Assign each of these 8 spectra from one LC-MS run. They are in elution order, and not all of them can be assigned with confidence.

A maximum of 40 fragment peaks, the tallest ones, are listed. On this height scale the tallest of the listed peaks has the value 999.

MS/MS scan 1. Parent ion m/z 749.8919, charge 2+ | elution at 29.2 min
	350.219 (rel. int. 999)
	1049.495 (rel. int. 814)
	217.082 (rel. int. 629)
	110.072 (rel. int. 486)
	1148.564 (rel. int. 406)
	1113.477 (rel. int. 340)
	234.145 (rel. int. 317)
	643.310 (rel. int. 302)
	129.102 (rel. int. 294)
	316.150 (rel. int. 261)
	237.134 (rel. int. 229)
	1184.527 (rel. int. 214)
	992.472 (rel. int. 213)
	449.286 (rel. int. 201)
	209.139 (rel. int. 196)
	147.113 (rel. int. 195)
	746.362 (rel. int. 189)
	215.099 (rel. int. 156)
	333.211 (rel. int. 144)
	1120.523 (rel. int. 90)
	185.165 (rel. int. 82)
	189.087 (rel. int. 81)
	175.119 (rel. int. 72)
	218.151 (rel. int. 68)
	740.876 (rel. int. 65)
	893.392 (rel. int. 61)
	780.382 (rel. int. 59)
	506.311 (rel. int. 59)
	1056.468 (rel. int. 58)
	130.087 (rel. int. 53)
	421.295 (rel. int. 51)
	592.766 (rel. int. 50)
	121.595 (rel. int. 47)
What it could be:
1) VLHVGPDTC[+57.0215]SVVSK at M+1	99%
Modifications: carbamidomethylation on C9
Theoretical neutral mass: 1496.7657 Da
Explained intensity: 79%
Observed mass: 1497.769 Da (M+1 peak)
Stretches of unproven order: V1-L2, P6-D7, T8-V11
Interpreted peaks:
	350.219 (rel. int. 999) [b(3)]
	1049.495 (rel. int. 814) [y(10)]
	217.082 (rel. int. 629) [int(DT)]
	110.072 (rel. int. 486) [Imm-H]
	1148.564 (rel. int. 406) [y(11)]
	1113.477 (rel. int. 340) [none]
	234.145 (rel. int. 317) [y(2)]
	643.310 (rel. int. 302) [y(12)++]
	129.102 (rel. int. 294) [y(1)-H2O]
	316.150 (rel. int. 261) [none]
	237.134 (rel. int. 229) [int(HV)]
	1184.527 (rel. int. 214) [none]
	992.472 (rel. int. 213) [y(9)]
	449.286 (rel. int. 201) [b(4)]
	209.139 (rel. int. 196) [int(HV-CO)]
	147.113 (rel. int. 195) [y(1)]
	746.362 (rel. int. 189) [none]
	215.099 (rel. int. 156) [none]
	333.211 (rel. int. 144) [y(3)]
	1120.523 (rel. int. 90) [none]
	185.165 (rel. int. 82) [a(2)]
	189.087 (rel. int. 81) [int(DT-CO)]
	175.119 (rel. int. 72) [none]
	218.151 (rel. int. 68) [none]
	740.876 (rel. int. 65) [precursor-NH3++]
	893.392 (rel. int. 61) [none]
	780.382 (rel. int. 59) [y(7)]
	506.311 (rel. int. 59) [b(5)]
	1056.468 (rel. int. 58) [none]
	130.087 (rel. int. 53) [y(1)-NH3]
	421.295 (rel. int. 51) [a(4)]
	592.766 (rel. int. 50) [none]
	121.595 (rel. int. 47) [none]

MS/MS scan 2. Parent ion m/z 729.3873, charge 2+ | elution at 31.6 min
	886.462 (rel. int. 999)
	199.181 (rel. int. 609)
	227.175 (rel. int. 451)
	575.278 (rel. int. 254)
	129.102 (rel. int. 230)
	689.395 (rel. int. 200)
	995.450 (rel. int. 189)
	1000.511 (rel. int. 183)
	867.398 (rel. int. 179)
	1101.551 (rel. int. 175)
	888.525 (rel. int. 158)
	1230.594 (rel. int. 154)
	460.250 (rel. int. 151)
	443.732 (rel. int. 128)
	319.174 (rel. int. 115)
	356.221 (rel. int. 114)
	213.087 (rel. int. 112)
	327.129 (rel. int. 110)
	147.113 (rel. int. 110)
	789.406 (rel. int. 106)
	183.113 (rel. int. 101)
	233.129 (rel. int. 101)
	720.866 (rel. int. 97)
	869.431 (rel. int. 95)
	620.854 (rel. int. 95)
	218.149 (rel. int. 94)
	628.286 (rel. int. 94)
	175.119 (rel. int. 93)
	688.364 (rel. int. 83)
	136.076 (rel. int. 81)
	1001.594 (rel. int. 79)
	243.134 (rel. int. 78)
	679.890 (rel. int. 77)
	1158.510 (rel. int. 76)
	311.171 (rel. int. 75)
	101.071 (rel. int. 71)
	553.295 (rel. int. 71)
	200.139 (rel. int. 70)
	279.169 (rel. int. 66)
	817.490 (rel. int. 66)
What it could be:
1) LLETNPTVENQAK at M+1	99%
Modifications: none
Theoretical neutral mass: 1455.7569 Da
Explained intensity: 62%
Observed mass: 1456.760 Da (M+1 peak)
Stretches of unproven order: V8-E9, N10-Q11
Interpreted peaks:
	886.462 (rel. int. 999) [y(8)]
	199.181 (rel. int. 609) [a(2)]
	227.175 (rel. int. 451) [b(2)]
	575.278 (rel. int. 254) [none]
	129.102 (rel. int. 230) [y(1)-H2O]
	689.395 (rel. int. 200) [none]
	995.450 (rel. int. 189) [none]
	1000.511 (rel. int. 183) [y(9)]
	867.398 (rel. int. 179) [none]
	1101.551 (rel. int. 175) [y(10)]
	888.525 (rel. int. 158) [none]
	1230.594 (rel. int. 154) [y(11)]
	460.250 (rel. int. 151) [y(4)]
	443.732 (rel. int. 128) [y(8)++]
	319.174 (rel. int. 115) [none]
	356.221 (rel. int. 114) [b(3)]
	213.087 (rel. int. 112) [none]
	327.129 (rel. int. 110) [none]
	147.113 (rel. int. 110) [y(1)]
	789.406 (rel. int. 106) [y(7)]
	183.113 (rel. int. 101) [none]
	233.129 (rel. int. 101) [none]
	720.866 (rel. int. 97) [none]
	869.431 (rel. int. 95) [y(8)-NH3]
	620.854 (rel. int. 95) [none]
	218.149 (rel. int. 94) [y(2)]
	628.286 (rel. int. 94) [none]
	175.119 (rel. int. 93) [none]
	688.364 (rel. int. 83) [y(6)]
	136.076 (rel. int. 81) [none]
	1001.594 (rel. int. 79) [none]
	243.134 (rel. int. 78) [int(LE)]
	679.890 (rel. int. 77) [none]
	1158.510 (rel. int. 76) [none]
	311.171 (rel. int. 75) [none]
	101.071 (rel. int. 71) [Imm-Q]
	553.295 (rel. int. 71) [b(5)-H2O]
	200.139 (rel. int. 70) [y(2)-H2O]
	279.169 (rel. int. 66) [none]
	817.490 (rel. int. 66) [none]

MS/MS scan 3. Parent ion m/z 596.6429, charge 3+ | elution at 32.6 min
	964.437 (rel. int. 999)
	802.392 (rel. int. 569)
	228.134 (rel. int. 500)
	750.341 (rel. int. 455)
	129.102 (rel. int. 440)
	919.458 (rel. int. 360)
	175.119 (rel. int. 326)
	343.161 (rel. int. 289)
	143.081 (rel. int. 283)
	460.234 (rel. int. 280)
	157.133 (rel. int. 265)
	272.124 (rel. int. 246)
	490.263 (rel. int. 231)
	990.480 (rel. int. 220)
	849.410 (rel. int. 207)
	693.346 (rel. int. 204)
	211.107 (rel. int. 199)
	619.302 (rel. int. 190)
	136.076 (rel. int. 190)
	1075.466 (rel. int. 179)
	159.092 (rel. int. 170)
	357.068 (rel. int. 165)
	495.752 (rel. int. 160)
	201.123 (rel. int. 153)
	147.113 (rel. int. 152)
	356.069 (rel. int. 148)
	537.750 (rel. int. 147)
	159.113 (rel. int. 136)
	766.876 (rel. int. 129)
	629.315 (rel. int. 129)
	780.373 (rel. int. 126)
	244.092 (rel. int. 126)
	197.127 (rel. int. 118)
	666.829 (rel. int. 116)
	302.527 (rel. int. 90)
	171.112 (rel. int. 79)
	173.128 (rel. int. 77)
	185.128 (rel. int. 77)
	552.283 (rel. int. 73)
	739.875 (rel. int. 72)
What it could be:
1) AAELQQGVAPFEEKNR at M+1	80%
Observed mass: 1786.907 Da (M+1 peak)
Interpreted peaks:
	964.437 (rel. int. 999) [none]
	802.392 (rel. int. 569) [none]
	228.134 (rel. int. 500) [int(GVA)]
	750.341 (rel. int. 455) [none]
	129.102 (rel. int. 440) [none]
	919.458 (rel. int. 360) [y(7)]
	175.119 (rel. int. 326) [y(1)]
	343.161 (rel. int. 289) [none]
	143.081 (rel. int. 283) [b(2)]
	460.234 (rel. int. 280) [y(7)++]
	157.133 (rel. int. 265) [none]
	272.124 (rel. int. 246) [b(3)]
	490.263 (rel. int. 231) [none]
	990.480 (rel. int. 220) [none]
	849.410 (rel. int. 207) [none]
	693.346 (rel. int. 204) [y(12)-NH3++]
	211.107 (rel. int. 199) [none]
	619.302 (rel. int. 190) [none]
	136.076 (rel. int. 190) [none]
	1075.466 (rel. int. 179) [none]
	159.092 (rel. int. 170) [none]
	357.068 (rel. int. 165) [none]
	495.752 (rel. int. 160) [y(8)++]
	201.123 (rel. int. 153) [none]
	147.113 (rel. int. 152) [none]
	356.069 (rel. int. 148) [none]
	537.750 (rel. int. 147) [none]
	159.113 (rel. int. 136) [none]
	766.876 (rel. int. 129) [none]
	629.315 (rel. int. 129) [y(11)-NH3++]
	780.373 (rel. int. 126) [none]
	244.092 (rel. int. 126) [none]
	197.127 (rel. int. 118) [none]
	666.829 (rel. int. 116) [none]
	302.527 (rel. int. 90) [none]
	171.112 (rel. int. 79) [none]
	173.128 (rel. int. 77) [none]
	185.128 (rel. int. 77) [none]
	552.283 (rel. int. 73) [none]
	739.875 (rel. int. 72) [none]

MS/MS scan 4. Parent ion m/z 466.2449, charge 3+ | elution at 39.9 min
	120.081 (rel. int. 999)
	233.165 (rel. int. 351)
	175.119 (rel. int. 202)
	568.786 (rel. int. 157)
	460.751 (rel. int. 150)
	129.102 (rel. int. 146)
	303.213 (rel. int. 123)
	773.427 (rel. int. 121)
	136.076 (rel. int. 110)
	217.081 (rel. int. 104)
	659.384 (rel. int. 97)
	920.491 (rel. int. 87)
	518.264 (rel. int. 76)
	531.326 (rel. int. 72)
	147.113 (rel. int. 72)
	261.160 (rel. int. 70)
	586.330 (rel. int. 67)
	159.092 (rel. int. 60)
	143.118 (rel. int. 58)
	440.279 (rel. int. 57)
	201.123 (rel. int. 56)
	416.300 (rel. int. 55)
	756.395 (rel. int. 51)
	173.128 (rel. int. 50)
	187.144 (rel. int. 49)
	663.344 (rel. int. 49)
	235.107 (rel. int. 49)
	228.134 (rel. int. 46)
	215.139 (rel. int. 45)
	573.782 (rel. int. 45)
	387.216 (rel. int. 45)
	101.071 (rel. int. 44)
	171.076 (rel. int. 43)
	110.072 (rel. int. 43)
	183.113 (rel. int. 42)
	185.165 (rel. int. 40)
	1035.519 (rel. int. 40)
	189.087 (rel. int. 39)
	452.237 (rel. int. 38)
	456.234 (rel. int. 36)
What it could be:
1) LNWATFSTGDKR at M+1	50%
Observed mass: 1395.713 Da (M+1 peak)
Interpreted peaks:
	120.081 (rel. int. 999) [Imm-F]
	233.165 (rel. int. 351) [none]
	175.119 (rel. int. 202) [y(1)]
	568.786 (rel. int. 157) [none]
	460.751 (rel. int. 150) [none]
	129.102 (rel. int. 146) [none]
	303.213 (rel. int. 123) [y(2)]
	773.427 (rel. int. 121) [none]
	136.076 (rel. int. 110) [none]
	217.081 (rel. int. 104) [none]
	659.384 (rel. int. 97) [none]
	920.491 (rel. int. 87) [none]
	518.264 (rel. int. 76) [none]
	531.326 (rel. int. 72) [none]
	147.113 (rel. int. 72) [none]
	261.160 (rel. int. 70) [none]
	586.330 (rel. int. 67) [none]
	159.092 (rel. int. 60) [Imm-W]
	143.118 (rel. int. 58) [none]
	440.279 (rel. int. 57) [none]
	201.123 (rel. int. 56) [none]
	416.300 (rel. int. 55) [none]
	756.395 (rel. int. 51) [none]
	173.128 (rel. int. 50) [none]
	187.144 (rel. int. 49) [none]
	663.344 (rel. int. 49) [y(6)]
	235.107 (rel. int. 49) [none]
	228.134 (rel. int. 46) [b(2)]
	215.139 (rel. int. 45) [none]
	573.782 (rel. int. 45) [none]
	387.216 (rel. int. 45) [none]
	101.071 (rel. int. 44) [none]
	171.076 (rel. int. 43) [none]
	110.072 (rel. int. 43) [none]
	183.113 (rel. int. 42) [none]
	185.165 (rel. int. 40) [none]
	1035.519 (rel. int. 40) [none]
	189.087 (rel. int. 39) [none]
	452.237 (rel. int. 38) [none]
	456.234 (rel. int. 36) [y(8)++]

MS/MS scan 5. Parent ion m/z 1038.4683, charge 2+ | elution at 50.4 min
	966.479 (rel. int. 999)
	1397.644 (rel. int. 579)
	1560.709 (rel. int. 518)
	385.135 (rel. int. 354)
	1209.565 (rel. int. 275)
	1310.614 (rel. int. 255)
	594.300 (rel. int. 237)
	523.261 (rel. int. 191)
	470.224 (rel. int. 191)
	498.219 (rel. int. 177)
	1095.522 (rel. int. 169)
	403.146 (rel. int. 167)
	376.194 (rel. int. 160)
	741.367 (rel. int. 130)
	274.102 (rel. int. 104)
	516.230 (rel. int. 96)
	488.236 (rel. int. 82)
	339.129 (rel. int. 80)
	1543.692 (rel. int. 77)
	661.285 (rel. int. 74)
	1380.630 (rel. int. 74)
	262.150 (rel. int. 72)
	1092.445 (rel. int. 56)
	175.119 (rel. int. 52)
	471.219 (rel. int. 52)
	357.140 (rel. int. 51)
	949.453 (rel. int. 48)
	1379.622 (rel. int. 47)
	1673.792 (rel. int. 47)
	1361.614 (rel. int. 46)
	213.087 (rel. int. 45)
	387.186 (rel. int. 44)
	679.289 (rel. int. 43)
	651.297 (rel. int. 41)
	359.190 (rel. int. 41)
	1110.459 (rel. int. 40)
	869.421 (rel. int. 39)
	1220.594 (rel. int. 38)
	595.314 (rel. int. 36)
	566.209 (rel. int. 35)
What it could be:
1) ETGDIYSTNEPQFAFNSR	75%
Observed mass: 2074.922 Da
Interpreted peaks:
	966.479 (rel. int. 999) [y(8)]
	1397.644 (rel. int. 579) [y(12)]
	1560.709 (rel. int. 518) [y(13)]
	385.135 (rel. int. 354) [b(4)-H2O]
	1209.565 (rel. int. 275) [y(10)]
	1310.614 (rel. int. 255) [y(11)]
	594.300 (rel. int. 237) [y(5)]
	523.261 (rel. int. 191) [y(4)]
	470.224 (rel. int. 191) [none]
	498.219 (rel. int. 177) [b(5)-H2O]
	1095.522 (rel. int. 169) [y(9)]
	403.146 (rel. int. 167) [b(4)]
	376.194 (rel. int. 160) [y(3)]
	741.367 (rel. int. 130) [y(6)]
	274.102 (rel. int. 104) [int(TGD)]
	516.230 (rel. int. 96) [b(5)]
	488.236 (rel. int. 82) [a(5)]
	339.129 (rel. int. 80) [none]
	1543.692 (rel. int. 77) [y(13)-NH3]
	661.285 (rel. int. 74) [b(6)-H2O]
	1380.630 (rel. int. 74) [y(12)-NH3]
	262.150 (rel. int. 72) [y(2)]
	1092.445 (rel. int. 56) [b(10)-H2O]
	175.119 (rel. int. 52) [y(1)]
	471.219 (rel. int. 52) [none]
	357.140 (rel. int. 51) [none]
	949.453 (rel. int. 48) [y(8)-NH3]
	1379.622 (rel. int. 47) [y(12)-H2O]
	1673.792 (rel. int. 47) [y(14)]
	1361.614 (rel. int. 46) [none]
	213.087 (rel. int. 45) [b(2)-H2O]
	387.186 (rel. int. 44) [int(TGDI)]
	679.289 (rel. int. 43) [b(6)]
	651.297 (rel. int. 41) [a(6)]
	359.190 (rel. int. 41) [none]
	1110.459 (rel. int. 40) [b(10)]
	869.421 (rel. int. 39) [y(7)]
	1220.594 (rel. int. 38) [none]
	595.314 (rel. int. 36) [none]
	566.209 (rel. int. 35) [none]

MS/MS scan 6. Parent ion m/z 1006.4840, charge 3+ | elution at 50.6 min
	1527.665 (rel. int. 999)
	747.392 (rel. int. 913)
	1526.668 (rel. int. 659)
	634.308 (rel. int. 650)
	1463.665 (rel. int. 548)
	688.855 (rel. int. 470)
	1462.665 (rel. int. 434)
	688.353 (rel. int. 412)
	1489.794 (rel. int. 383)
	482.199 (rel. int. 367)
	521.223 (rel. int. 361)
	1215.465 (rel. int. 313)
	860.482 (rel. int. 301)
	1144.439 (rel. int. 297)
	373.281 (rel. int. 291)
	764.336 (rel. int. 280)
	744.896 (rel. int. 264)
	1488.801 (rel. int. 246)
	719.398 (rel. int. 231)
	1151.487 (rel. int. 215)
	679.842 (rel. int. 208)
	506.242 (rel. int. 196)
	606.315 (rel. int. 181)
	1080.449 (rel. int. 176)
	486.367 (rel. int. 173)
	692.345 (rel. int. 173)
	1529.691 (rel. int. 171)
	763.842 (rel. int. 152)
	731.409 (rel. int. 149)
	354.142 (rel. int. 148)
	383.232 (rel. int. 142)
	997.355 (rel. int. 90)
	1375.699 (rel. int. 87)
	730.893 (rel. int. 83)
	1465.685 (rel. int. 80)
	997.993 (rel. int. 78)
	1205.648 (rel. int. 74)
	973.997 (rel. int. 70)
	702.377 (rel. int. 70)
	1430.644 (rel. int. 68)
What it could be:
1) TDHQPIKEAALGNIPTIAFC[+57.0215]DTDSPM[+15.9949]R at M+3	85%
Modifications: carbamidomethylation on C20 and oxidation on M26
Theoretical neutral mass: 3013.4274 Da
Explained intensity: 62%
Observed mass: 3016.430 Da (M+3 peak)
Stretches of unproven order: T1-H3, P5-I6, K7-N13, P15-I17, C20-D23, S24-R27
Interpreted peaks:
	1527.665 (rel. int. 999) [y(13) isotope]
	747.392 (rel. int. 913) [none]
	1526.668 (rel. int. 659) [y(13)]
	634.308 (rel. int. 650) [none]
	1463.665 (rel. int. 548) [y(13)-CH4SO isotope]
	688.855 (rel. int. 470) [b(13)++ isotope]
	1462.665 (rel. int. 434) [y(13)-CH4SO]
	688.353 (rel. int. 412) [b(13)++]
	1489.794 (rel. int. 383) [b(14) isotope]
	482.199 (rel. int. 367) [b(4)]
	521.223 (rel. int. 361) [none]
	1215.465 (rel. int. 313) [y(10)]
	860.482 (rel. int. 301) [none]
	1144.439 (rel. int. 297) [y(9)]
	373.281 (rel. int. 291) [none]
	764.336 (rel. int. 280) [none]
	744.896 (rel. int. 264) [b(14)++]
	1488.801 (rel. int. 246) [b(14)]
	719.398 (rel. int. 231) [none]
	1151.487 (rel. int. 215) [y(10)-CH4SO]
	679.842 (rel. int. 208) [b(13)-NH3++]
	506.242 (rel. int. 196) [y(4)]
	606.315 (rel. int. 181) [none]
	1080.449 (rel. int. 176) [y(9)-CH4SO]
	486.367 (rel. int. 173) [none]
	692.345 (rel. int. 173) [b(6)]
	1529.691 (rel. int. 171) [none]
	763.842 (rel. int. 152) [y(13)++]
	731.409 (rel. int. 149) [none]
	354.142 (rel. int. 148) [b(3)]
	383.232 (rel. int. 142) [int(PTIA)]
	997.355 (rel. int. 90) [y(8)]
	1375.699 (rel. int. 87) [b(13)]
	730.893 (rel. int. 83) [none]
	1465.685 (rel. int. 80) [none]
	997.993 (rel. int. 78) [none]
	1205.648 (rel. int. 74) [none]
	973.997 (rel. int. 70) [none]
	702.377 (rel. int. 70) [none]
	1430.644 (rel. int. 68) [none]

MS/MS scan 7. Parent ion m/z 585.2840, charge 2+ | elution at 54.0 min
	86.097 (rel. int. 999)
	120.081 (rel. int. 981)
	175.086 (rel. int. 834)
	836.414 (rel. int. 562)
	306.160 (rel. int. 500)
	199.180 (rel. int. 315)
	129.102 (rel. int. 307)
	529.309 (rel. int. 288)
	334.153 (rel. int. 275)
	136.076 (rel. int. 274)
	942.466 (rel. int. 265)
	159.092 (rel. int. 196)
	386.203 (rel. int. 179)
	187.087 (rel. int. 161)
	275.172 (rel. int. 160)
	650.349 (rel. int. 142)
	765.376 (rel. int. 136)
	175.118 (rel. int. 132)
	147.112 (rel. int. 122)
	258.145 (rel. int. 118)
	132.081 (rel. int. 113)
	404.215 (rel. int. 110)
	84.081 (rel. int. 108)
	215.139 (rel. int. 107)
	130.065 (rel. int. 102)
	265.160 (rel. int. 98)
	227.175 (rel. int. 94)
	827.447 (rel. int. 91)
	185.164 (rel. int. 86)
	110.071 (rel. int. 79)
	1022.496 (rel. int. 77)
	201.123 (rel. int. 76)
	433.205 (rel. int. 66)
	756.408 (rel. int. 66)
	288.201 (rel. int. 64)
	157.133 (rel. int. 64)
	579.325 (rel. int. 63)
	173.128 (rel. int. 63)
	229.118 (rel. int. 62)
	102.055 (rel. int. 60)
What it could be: unknown
Observed mass: 1168.553 Da

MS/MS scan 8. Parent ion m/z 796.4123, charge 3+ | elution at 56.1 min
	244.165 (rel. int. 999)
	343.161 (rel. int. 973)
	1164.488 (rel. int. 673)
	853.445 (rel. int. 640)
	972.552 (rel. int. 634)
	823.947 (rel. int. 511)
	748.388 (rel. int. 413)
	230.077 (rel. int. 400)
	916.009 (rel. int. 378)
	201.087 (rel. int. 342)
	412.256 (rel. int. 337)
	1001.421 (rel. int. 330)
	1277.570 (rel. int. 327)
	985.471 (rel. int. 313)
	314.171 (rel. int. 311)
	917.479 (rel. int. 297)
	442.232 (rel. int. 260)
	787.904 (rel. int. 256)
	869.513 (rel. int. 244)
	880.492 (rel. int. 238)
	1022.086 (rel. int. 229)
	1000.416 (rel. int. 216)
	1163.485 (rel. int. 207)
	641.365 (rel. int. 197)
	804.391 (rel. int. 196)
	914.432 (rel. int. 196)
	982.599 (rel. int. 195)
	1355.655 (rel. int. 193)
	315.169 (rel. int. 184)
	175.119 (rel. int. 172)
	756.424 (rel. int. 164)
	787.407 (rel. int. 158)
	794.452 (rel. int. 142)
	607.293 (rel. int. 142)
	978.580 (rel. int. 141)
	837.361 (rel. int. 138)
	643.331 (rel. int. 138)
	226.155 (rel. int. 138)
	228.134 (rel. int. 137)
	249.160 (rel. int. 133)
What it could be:
1) ASRLENQDAIDAAIINM[+15.9949]LADPK at M+2	90%
Modifications: oxidation on M17
Theoretical neutral mass: 2384.2006 Da
Explained intensity: 20%
Observed mass: 2386.215 Da (M+2 peak)
Stretches of unproven order: A1-D8, I10-D11, N16-D20, P21-K22
Interpreted peaks:
	244.165 (rel. int. 999) [y(2)]
	343.161 (rel. int. 973) [none]
	1164.488 (rel. int. 673) [none]
	853.445 (rel. int. 640) [none]
	972.552 (rel. int. 634) [none]
	823.947 (rel. int. 511) [none]
	748.388 (rel. int. 413) [none]
	230.077 (rel. int. 400) [none]
	916.009 (rel. int. 378) [none]
	201.087 (rel. int. 342) [none]
	412.256 (rel. int. 337) [none]
	1001.421 (rel. int. 330) [none]
	1277.570 (rel. int. 327) [none]
	985.471 (rel. int. 313) [b(9)]
	314.171 (rel. int. 311) [none]
	917.479 (rel. int. 297) [y(8)]
	442.232 (rel. int. 260) [none]
	787.904 (rel. int. 256) [none]
	869.513 (rel. int. 244) [none]
	880.492 (rel. int. 238) [none]
	1022.086 (rel. int. 229) [none]
	1000.416 (rel. int. 216) [none]
	1163.485 (rel. int. 207) [none]
	641.365 (rel. int. 197) [none]
	804.391 (rel. int. 196) [y(7)]
	914.432 (rel. int. 196) [b(8)]
	982.599 (rel. int. 195) [none]
	1355.655 (rel. int. 193) [b(13)]
	315.169 (rel. int. 184) [none]
	175.119 (rel. int. 172) [none]
	756.424 (rel. int. 164) [none]
	787.407 (rel. int. 158) [none]
	794.452 (rel. int. 142) [none]
	607.293 (rel. int. 142) [b(11)++]
	978.580 (rel. int. 141) [none]
	837.361 (rel. int. 138) [none]
	643.331 (rel. int. 138) [none]
	226.155 (rel. int. 138) [y(2)-H2O]
	228.134 (rel. int. 137) [none]
	249.160 (rel. int. 133) [none]

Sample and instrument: Digestion enzyme: trypsin. MS instrument: Q Exactive HF.